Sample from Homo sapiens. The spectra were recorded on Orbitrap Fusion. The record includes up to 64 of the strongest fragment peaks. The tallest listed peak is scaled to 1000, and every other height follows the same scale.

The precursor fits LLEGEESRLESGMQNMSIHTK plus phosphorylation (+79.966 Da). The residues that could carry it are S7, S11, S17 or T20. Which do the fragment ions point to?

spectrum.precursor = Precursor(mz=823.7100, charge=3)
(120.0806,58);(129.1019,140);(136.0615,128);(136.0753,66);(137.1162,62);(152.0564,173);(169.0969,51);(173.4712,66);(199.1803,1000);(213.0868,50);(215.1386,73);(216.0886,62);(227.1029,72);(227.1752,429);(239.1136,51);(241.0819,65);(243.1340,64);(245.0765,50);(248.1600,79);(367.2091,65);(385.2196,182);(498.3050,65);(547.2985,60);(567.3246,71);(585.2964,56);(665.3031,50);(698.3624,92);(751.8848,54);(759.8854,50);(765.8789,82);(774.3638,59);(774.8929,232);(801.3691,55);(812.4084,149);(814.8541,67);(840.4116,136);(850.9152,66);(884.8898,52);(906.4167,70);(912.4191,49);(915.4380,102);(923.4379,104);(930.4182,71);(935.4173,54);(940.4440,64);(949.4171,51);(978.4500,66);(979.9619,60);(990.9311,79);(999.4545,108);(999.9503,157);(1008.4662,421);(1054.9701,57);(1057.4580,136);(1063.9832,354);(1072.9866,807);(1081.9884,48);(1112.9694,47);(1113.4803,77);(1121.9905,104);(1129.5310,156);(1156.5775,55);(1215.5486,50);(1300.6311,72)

The modification resides on S17; written in full, LLEGEESRLESGMQNMS(+79.97)IHTK. Checked against y2 at 248.1600, y3 at 385.2196 and y4 at 498.3050: S17 fits, no fit for T20. The signal assigned to y5 at 665.3031 and b12 at 1300.6311 is compatible with S17 and not with S11. The ions y5 at 665.3031, b10 at 1156.5775 and b12 at 1300.6311 fit S17 and not S7.

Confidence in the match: 99%
Annotated peaks:
248.1600  y2
385.2196  y3
498.3050  y4
665.3031  y5
1057.4580  y18²⁺
1121.9905  y19²⁺
227.1752  b2
1156.5775  b10
1300.6311  b12
129.1019  y1-H2O
367.2091  y3-H2O
567.3246  y5-H3PO4
698.3624  y6-H3PO4
812.4084  y7-H3PO4
1215.5486  y11-H3PO4
850.9152  y15-H3PO4²⁺
915.4380  y16-H3PO4²⁺
979.9619  y17-H3PO4²⁺
1008.4662  y18-H3PO4²⁺
1072.9866  y19-H3PO4²⁺
1112.9694  y19-H2O²⁺
1113.4803  y19-NH3²⁺
1129.5310  y20-H3PO4²⁺
199.1803  a2
215.1386  int. LE-CO
239.1136  int. HT
243.1340  int. LE